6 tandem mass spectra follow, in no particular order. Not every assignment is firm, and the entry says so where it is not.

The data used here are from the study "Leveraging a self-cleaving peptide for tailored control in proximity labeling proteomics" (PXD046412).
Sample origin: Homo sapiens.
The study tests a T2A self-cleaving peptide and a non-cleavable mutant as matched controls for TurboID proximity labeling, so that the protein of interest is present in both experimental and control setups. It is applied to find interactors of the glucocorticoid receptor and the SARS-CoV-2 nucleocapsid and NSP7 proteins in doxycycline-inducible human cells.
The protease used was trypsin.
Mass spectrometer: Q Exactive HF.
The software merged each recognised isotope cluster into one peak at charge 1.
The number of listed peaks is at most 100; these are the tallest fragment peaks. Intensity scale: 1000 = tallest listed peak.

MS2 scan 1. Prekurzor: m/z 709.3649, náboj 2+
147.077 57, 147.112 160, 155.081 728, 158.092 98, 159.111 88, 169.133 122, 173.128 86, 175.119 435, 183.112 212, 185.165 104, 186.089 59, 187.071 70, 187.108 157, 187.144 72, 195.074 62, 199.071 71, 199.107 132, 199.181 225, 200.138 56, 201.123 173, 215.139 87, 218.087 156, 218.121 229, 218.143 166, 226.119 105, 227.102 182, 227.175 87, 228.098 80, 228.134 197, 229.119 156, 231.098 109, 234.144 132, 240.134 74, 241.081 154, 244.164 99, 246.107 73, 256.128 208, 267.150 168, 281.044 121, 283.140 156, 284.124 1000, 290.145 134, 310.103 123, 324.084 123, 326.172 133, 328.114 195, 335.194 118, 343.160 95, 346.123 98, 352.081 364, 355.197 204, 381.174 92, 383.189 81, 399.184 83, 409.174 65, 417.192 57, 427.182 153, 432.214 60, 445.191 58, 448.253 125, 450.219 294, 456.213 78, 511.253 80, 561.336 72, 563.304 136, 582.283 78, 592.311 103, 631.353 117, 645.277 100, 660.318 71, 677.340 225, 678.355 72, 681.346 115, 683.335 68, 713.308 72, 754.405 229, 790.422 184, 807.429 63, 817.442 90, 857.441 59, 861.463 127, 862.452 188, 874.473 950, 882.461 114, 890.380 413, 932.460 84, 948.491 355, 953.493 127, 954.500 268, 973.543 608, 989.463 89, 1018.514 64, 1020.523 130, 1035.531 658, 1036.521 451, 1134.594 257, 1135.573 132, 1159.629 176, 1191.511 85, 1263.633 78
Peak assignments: 147.112 (y(1) +K); 234.144 (y(2) +S); 335.194 (y(3) +T); 450.219 (y(4) +D); 563.304 (y(5) +L); 677.340 (y(6) +N); 790.422 (y(7) +L); 861.463 (y(8) +A); 948.491 (y(9) +S); 1035.531 (y(10) +S); 1134.594 (y(11) +V); 1263.633 (y(12) +Q[+0.9840]); 155.081 (b(2) +GP); 284.124 (b(3) +Q[+0.9840]); 383.189 (b(4) +V); 432.214 (y(4)-H2O); 660.318 (y(6)-NH3); 1018.514 (y(10)-NH3); 256.128 (a(3)); 355.197 (a(4)); 228.098 (internal SSA-H2O); 246.107 (internal SSA); 326.172 (internal PQ[+0.9840]V); 343.160 (internal NLD)
Suggested sequence: GPQ[+0.9840]VSSALNLDTSK, near certain
Modified residues: deamidation on Q3

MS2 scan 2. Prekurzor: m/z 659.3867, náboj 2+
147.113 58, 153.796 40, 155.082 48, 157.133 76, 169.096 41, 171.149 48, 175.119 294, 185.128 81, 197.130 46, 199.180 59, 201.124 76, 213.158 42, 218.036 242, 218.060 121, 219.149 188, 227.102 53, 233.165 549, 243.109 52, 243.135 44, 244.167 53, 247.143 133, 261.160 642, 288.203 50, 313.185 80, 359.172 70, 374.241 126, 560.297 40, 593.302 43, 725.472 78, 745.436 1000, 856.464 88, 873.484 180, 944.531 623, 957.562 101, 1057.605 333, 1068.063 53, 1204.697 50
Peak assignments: 175.119 (y(1) +R); 288.203 (y(2) +L); 745.436 (y(6)); 873.484 (y(7) +Q); 944.531 (y(8) +A); 1057.605 (y(9) +I); 261.160 (b(2) +IF); 374.241 (b(3) +I); 856.464 (y(7)-NH3); 233.165 (a(2)); 157.133 (internal IA-CO); 169.096 (internal PA); 185.128 (internal IA); 213.158 (internal VL); 313.185 (internal IAQ); 359.172 (internal PAW[+3.9949])
Suggested sequence: IFIAQPAW[+3.9949]VLR, very likely
Modified residues: oxidation to kynurenine on W8

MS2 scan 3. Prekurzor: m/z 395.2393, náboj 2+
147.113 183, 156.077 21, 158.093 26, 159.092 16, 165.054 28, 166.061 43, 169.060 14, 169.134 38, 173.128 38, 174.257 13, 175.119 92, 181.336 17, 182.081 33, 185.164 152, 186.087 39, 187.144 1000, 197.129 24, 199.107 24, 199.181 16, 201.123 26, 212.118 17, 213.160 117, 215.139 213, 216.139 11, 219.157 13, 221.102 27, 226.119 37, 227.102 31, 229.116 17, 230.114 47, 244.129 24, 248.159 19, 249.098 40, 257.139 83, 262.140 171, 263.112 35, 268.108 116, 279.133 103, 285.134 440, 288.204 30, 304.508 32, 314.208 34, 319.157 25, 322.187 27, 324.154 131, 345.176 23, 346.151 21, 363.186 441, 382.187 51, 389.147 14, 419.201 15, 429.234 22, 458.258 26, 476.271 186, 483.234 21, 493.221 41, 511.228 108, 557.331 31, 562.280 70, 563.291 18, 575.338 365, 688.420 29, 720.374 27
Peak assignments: 147.113 (y(1) +K); 262.140 (y(2) +D); 363.186 (y(3) +T); 476.271 (y(4) +I); 575.338 (y(5) +V); 688.420 (y(6) +L); 215.139 (b(2) +TL); 314.208 (b(3) +V); 244.129 (y(2)-H2O); 345.176 (y(3)-H2O); 458.258 (y(4)-H2O); 557.331 (y(5)-H2O); 197.129 (b(2)-H2O); 187.144 (a(2)); 185.164 (internal LV-CO); 213.160 (internal LV); 429.234 (internal VITD)
Suggested sequence: TLVITDK, near certain
Modified residues: none

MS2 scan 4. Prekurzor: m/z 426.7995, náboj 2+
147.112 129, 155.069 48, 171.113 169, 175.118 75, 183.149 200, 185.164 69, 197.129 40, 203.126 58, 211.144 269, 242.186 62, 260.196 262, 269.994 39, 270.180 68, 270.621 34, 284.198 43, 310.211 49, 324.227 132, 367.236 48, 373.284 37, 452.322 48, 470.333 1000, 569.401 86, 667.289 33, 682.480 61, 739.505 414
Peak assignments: 147.112 (y(1) +K); 260.196 (y(2) +L); 373.284 (y(3) +I); 470.333 (y(4) +P); 569.401 (y(5) +V); 682.480 (y(6) +L); 739.505 (y(7) +G); 171.113 (b(2) +IG); 284.198 (b(3) +L); 242.186 (y(2)-H2O); 452.322 (y(4)-H2O); 183.149 (internal PI-CO); 197.129 (internal VP); 211.144 (internal PI); 270.180 (internal GLV); 310.211 (internal LVP); 324.227 (internal PIL); 367.236 (internal GLVP)
Suggested sequence: IGLVPILK, near certain
Modified residues: none

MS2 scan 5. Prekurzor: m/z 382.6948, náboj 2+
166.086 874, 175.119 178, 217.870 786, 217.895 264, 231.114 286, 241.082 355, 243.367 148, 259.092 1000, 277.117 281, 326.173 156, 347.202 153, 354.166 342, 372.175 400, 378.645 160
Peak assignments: none
Suggested sequence: no confident match

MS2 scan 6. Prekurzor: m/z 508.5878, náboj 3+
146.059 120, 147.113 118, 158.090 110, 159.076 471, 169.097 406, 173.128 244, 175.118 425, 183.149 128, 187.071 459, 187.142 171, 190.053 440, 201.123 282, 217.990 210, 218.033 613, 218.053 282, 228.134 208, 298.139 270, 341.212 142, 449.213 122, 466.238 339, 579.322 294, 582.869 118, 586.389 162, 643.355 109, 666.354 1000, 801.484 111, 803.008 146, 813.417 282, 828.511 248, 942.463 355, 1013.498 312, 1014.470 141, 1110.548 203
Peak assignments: 175.118 (y(1) +R); 466.238 (y(3) +W[+3.9949]T); 579.322 (y(4) +I); 666.354 (y(5) +S); 813.417 (y(6) +F); 942.463 (y(7) +E); 1013.498 (y(8) +A); 1110.548 (y(9) +P); 187.071 (b(2) +GE); 158.090 (y(1)-NH3); 449.213 (y(3)-NH3); 159.076 (a(2)); 169.097 (internal PA); 173.128 (internal SI-CO); 201.123 (internal SI); 228.134 (internal AGV); 298.139 (internal PAE)
Suggested sequence: GEAGVPAEFSIW[+3.9949]TR, very likely
Modified residues: oxidation to kynurenine on W12